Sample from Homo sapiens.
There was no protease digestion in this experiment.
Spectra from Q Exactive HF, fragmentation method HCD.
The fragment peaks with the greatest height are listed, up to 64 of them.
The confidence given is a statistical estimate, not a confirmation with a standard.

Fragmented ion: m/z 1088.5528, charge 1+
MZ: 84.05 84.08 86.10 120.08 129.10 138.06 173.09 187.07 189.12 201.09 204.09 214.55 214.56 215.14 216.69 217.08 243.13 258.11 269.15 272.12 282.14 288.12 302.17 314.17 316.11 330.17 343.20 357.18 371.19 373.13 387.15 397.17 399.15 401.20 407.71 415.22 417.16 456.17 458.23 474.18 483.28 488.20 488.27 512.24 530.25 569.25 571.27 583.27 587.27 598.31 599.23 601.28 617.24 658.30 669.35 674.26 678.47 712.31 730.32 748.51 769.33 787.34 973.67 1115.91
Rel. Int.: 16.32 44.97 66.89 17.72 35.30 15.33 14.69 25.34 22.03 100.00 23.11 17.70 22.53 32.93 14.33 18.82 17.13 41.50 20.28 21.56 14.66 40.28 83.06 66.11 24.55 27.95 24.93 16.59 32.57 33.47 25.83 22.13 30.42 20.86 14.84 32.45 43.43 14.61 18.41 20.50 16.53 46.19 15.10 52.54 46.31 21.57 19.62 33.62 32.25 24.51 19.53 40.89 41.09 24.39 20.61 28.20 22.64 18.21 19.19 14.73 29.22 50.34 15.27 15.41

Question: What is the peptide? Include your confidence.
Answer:
1. AEITDAEGLGL (0.99)

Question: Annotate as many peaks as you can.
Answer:
m/z 84.05: immonium E-H2O
m/z 86.10: immonium L/I
m/z 173.09: a(2)
m/z 189.12: y(2)
m/z 201.09: b(2)
m/z 258.11: internal AEG
m/z 288.12: internal TDA
m/z 314.17: b(3)
m/z 316.11: internal DAE
m/z 330.17: internal ITD
m/z 357.18: internal EGLG
m/z 371.19: internal AEGL
m/z 373.13: internal DAEG
m/z 401.20: internal ITDA
m/z 415.22: b(4)
m/z 417.16: internal TDAE
m/z 488.27: y(5)
m/z 512.24: b(5)-H2O
m/z 530.25: b(5)
m/z 583.27: b(6)-H2O
m/z 601.28: b(6)
m/z 712.31: b(7)-H2O
m/z 730.32: b(7)
m/z 769.33: b(8)-H2O
m/z 787.34: b(8)